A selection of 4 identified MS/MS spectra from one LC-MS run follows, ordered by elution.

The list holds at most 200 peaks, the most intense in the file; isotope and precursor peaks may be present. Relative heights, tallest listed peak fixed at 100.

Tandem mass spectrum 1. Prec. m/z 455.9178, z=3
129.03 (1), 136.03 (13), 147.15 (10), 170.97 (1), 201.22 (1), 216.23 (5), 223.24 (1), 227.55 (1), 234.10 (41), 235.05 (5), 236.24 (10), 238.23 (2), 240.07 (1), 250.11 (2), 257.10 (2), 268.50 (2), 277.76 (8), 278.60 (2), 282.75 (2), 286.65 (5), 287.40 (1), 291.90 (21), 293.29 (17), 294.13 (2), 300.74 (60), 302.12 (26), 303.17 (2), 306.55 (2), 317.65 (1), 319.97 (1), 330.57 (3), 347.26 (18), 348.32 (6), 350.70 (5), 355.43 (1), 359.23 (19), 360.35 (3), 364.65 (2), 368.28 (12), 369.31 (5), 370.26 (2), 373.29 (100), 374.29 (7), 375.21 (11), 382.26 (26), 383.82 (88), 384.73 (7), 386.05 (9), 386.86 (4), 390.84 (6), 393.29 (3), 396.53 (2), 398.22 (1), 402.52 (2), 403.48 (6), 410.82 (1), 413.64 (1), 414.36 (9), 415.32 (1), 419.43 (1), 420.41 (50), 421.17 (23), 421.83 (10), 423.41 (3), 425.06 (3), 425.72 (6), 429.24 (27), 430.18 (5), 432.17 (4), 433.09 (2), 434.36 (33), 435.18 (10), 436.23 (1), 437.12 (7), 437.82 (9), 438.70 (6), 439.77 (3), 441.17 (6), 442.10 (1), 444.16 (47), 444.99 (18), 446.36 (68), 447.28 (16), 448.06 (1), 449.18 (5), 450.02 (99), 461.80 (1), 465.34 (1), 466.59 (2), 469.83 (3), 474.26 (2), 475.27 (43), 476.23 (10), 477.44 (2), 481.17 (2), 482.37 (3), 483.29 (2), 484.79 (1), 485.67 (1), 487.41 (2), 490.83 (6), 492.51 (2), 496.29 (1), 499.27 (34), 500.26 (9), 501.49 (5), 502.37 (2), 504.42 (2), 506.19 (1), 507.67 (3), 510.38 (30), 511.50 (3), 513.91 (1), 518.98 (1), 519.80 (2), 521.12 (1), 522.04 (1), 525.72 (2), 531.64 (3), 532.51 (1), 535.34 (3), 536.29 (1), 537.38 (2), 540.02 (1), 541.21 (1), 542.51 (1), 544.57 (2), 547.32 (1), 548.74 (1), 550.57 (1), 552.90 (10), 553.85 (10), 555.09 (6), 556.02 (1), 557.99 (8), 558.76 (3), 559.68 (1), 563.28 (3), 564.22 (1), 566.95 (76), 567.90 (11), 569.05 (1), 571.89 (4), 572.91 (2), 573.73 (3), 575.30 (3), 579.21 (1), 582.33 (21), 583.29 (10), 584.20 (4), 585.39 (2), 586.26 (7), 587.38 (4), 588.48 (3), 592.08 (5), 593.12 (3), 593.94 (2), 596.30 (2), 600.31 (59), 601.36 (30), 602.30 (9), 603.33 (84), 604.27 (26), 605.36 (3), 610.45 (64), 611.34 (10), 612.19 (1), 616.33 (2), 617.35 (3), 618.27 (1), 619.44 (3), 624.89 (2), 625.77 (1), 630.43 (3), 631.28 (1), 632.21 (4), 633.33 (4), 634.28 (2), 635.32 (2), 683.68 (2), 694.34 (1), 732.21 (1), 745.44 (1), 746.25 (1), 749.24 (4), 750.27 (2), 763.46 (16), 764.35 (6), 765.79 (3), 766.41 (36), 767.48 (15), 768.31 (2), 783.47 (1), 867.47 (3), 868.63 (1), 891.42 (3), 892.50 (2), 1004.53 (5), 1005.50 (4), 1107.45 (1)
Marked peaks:
  136.03 imm Y
  147.15 y1
  234.10 y2
  257.10 b2
  291.90 b5-H2O²⁺
  293.29 y5-H2O²⁺
  300.74 b5²⁺
  302.12 y5²⁺
  347.26 y3
  373.29 b6-H2O²⁺
  382.26 b6²⁺
  383.82 y6²⁺
  386.05 b3
  434.36 y7²⁺
  446.36 b7²⁺
  450.02 p-H2O³⁺
  475.27 y4
  476.23 y4 M+1
  490.83 y8²⁺
  499.27 b4
  500.26 b4 M+1
  510.38 b8²⁺
  557.99 b9-H2O²⁺
  566.95 b9²⁺
  582.33 b5-H2O
  583.29 b5-H2O M+1
  600.31 b5
  601.36 b5 M+1
  603.33 y5
  604.27 y5 M+1
  610.45 b10²⁺
  619.44 y10²⁺
  763.46 b6
  764.35 b6 M+1
  766.41 y6
  767.48 y6 M+1
  867.47 y7
  868.63 y7 M+1
  891.42 b7
  892.50 b7 M+1
Rank 1: KQEITYQQLSK
Estimated confidence: firm, 99%
Calculated monoisotopic mass: 1364.7300 Da
Error: +1.2 ppm
Order not shown by the fragments: none

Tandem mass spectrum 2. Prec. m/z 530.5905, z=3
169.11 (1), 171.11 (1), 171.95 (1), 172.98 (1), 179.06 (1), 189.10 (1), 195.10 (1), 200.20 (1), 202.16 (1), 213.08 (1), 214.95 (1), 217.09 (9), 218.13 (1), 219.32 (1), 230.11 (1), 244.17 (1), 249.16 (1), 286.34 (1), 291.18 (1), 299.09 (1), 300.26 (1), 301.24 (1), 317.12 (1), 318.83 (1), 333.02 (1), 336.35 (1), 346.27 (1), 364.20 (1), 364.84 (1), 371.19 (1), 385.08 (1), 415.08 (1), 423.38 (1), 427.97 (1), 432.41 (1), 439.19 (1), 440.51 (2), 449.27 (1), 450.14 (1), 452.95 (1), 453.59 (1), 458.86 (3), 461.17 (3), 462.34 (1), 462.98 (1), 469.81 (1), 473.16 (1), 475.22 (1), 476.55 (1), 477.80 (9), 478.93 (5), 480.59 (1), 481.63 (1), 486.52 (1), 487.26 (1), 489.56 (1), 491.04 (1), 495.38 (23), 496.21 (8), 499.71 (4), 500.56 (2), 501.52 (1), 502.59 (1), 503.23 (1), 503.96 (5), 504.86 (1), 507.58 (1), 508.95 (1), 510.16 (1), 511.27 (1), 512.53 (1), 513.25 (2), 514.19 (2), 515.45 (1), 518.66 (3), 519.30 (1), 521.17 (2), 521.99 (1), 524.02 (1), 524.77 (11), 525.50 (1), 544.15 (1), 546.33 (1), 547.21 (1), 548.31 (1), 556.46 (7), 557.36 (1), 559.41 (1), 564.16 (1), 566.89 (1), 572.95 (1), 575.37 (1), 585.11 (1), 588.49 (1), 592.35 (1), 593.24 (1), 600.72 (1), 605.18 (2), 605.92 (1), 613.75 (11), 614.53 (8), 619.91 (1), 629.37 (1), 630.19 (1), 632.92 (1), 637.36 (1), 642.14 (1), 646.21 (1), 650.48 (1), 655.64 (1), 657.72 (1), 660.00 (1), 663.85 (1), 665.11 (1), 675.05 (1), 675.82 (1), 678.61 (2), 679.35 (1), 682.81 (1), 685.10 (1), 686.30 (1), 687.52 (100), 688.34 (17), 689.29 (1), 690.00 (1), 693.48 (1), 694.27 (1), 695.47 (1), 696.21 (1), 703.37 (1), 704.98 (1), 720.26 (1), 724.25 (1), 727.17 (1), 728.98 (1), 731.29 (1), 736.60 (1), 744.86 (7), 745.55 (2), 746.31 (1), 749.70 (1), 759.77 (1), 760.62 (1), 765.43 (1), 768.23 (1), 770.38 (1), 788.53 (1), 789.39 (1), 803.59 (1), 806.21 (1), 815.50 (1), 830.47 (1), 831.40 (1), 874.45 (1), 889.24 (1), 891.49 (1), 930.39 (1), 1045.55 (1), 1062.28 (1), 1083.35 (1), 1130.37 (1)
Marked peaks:
  217.09 b2
  461.17 b4-H2O
  462.34 b4-H2O M+1
  499.71 y9²⁺
  503.96 y5
  504.86 y5 M+1
  524.77 p-H2O³⁺
  556.46 y10²⁺
  613.75 y11²⁺
  687.52 y12²⁺
  744.86 y13²⁺
Rank 1: TDFDLTQHQNVSGK
Estimated confidence: firm, 99%
Calculated monoisotopic mass: 1588.7481 Da
Error: +1.0 ppm
Protein match: Glycine--tRNA ligase (glyQS, A0AAC9QTM0)
Position in protein: 297-310
Species: Eubacterium limosum
Order not shown by the fragments: T6-Q9, N10-K14

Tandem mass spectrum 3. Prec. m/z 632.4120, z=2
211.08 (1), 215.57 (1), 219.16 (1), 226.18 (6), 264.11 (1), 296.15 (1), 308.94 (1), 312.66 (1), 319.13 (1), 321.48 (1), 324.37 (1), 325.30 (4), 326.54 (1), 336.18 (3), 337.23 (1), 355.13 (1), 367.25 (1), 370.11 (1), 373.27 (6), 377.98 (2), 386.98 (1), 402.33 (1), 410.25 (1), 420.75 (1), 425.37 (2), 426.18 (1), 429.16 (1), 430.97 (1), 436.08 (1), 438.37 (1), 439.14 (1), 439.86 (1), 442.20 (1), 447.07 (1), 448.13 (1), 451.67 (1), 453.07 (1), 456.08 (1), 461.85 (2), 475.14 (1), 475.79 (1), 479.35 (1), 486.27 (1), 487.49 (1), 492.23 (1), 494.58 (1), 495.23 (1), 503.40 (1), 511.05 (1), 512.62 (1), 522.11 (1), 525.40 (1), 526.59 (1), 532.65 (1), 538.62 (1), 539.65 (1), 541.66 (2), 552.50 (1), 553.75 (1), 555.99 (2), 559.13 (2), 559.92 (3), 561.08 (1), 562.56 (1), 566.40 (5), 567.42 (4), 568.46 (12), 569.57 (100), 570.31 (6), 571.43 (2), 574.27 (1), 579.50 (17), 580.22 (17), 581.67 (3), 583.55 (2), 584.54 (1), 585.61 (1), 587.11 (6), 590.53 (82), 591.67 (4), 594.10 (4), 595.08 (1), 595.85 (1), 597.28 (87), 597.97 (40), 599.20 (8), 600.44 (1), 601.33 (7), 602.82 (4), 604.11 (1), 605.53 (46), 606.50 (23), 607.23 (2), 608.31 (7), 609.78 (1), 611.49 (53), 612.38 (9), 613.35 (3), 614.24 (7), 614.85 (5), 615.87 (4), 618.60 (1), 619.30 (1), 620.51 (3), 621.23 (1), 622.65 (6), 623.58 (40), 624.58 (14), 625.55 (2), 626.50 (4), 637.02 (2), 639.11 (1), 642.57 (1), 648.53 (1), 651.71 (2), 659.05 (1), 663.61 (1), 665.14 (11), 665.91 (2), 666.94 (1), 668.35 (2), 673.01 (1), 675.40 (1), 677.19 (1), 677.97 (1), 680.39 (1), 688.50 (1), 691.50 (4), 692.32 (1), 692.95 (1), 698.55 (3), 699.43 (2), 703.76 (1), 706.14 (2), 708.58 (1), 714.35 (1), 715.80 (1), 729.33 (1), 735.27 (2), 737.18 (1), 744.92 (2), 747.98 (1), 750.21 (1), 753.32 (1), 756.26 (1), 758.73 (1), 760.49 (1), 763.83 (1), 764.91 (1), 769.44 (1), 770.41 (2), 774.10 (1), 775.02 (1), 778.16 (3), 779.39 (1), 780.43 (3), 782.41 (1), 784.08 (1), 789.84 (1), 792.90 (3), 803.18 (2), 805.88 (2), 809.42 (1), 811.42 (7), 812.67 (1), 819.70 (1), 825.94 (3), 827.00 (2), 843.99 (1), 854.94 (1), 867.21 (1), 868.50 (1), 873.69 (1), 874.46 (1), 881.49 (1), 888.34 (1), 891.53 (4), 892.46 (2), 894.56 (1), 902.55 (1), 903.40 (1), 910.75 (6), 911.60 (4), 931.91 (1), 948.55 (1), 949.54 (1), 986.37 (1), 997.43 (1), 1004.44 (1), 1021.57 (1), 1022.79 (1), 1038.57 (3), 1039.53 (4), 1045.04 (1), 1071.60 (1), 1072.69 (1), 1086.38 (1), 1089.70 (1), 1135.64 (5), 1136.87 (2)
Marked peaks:
  226.18 b2
  336.18 b3-H2O
  373.27 y3
  566.40 b5
  568.46 y10²⁺
  623.58 p-H2O²⁺
  665.14 b6
  698.55 y6
  811.42 y7
  891.53 b8
  892.46 b8 M+1
  910.75 y8
  911.60 y8 M+1
  1038.57 y9
  1135.64 y10
Rank 1: KPQVLVLLPTR
Estimated confidence: good, 90%
Calculated monoisotopic mass: 1262.8074 Da
Error: +1.6 ppm
Order not shown by the fragments: P9-R11

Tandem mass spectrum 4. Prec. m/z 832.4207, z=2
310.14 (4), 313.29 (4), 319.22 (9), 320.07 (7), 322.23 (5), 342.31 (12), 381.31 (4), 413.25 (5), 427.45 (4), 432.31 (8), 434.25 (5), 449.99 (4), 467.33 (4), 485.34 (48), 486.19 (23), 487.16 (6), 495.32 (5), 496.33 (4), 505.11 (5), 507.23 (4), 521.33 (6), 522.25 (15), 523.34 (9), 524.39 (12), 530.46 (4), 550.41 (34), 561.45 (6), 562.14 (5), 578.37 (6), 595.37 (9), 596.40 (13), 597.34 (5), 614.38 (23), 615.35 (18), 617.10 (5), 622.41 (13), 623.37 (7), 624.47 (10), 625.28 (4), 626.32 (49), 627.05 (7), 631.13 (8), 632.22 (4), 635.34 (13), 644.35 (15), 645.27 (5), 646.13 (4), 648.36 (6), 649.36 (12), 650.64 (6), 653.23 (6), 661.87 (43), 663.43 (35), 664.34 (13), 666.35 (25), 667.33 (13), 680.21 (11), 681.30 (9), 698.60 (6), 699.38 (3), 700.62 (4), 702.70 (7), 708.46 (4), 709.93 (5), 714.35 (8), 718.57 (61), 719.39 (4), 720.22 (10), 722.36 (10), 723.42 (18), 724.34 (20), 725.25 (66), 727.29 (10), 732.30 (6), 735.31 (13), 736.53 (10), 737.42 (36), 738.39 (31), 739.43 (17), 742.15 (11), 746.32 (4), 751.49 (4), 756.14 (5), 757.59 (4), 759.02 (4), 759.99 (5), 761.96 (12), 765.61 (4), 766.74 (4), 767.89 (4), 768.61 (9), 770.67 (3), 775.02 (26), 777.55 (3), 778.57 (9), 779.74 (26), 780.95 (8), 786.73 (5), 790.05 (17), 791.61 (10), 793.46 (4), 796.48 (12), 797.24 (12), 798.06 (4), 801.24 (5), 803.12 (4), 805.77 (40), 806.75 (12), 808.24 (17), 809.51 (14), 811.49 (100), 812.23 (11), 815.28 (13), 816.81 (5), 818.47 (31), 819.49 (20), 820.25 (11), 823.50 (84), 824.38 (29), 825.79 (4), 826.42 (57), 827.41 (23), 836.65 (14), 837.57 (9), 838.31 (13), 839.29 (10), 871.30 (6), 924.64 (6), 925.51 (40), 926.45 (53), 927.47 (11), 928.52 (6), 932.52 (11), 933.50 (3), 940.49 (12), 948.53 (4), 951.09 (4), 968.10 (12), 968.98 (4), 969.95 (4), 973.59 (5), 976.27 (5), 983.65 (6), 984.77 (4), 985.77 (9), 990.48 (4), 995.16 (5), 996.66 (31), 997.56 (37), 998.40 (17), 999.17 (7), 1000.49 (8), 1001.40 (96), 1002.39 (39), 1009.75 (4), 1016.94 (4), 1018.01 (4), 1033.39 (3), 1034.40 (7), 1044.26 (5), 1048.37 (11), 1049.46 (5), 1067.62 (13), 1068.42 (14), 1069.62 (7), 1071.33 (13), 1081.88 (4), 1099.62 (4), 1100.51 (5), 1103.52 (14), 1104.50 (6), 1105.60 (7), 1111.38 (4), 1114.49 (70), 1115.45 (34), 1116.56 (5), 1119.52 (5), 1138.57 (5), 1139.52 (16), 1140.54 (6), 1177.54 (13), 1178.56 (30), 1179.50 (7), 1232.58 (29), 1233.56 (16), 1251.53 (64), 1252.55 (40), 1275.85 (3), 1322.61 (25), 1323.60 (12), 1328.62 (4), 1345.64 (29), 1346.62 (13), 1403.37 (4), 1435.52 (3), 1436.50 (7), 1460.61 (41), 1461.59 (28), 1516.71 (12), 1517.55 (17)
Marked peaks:
  319.22 y3
  413.25 b4
  432.31 y4
  522.25 a5
  550.41 b5
  626.32 y10²⁺
  635.34 a6
  661.87 y11²⁺
  663.43 b6
  664.34 b6 M+1
  718.57 y12²⁺
  724.34 y6
  775.02 y13²⁺
  823.50 p-H2O²⁺
  826.42 b7
  827.41 b7 M+1
  838.31 y7
  940.49 b8
  1001.40 y8
  1002.39 y8 M+1
  1103.52 b9
  1104.50 b9 M+1
  1114.49 y9
  1115.45 y9 M+1
  1232.58 b10
  1251.53 y10
  1252.55 y10 M+1
  1322.61 y11
  1323.60 y11 M+1
  1328.62 b11-NH3
  1345.64 b11
  1346.62 b11 M+1
  1460.61 b12
  1461.59 b12 M+1
Rank 1: DIIAHLYNYEIDGK
Estimated confidence: firm, 99%
Calculated monoisotopic mass: 1662.8253 Da
Error: +0.9 ppm
Protein match: Orotate phosphoribosyltransferase (pyrE, A0AAC9QVD9)
Position in protein: 188-201
Species: Eubacterium limosum
Order not shown by the fragments: G13-K14

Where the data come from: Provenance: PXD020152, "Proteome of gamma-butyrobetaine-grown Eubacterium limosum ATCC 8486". Species of origin: Eubacterium limosum. Sample details: strain: ATCC 8486; genome: CP019962.1; material: cells; treatment: gamma-butyrobetaine as growth substrate; dose: 50 mM; medium: defined anaerobic low salt medium. Digestion was done with trypsin. Run on Orbitrap Fusion. Expect fragment mass errors of up to 0.5 m/z.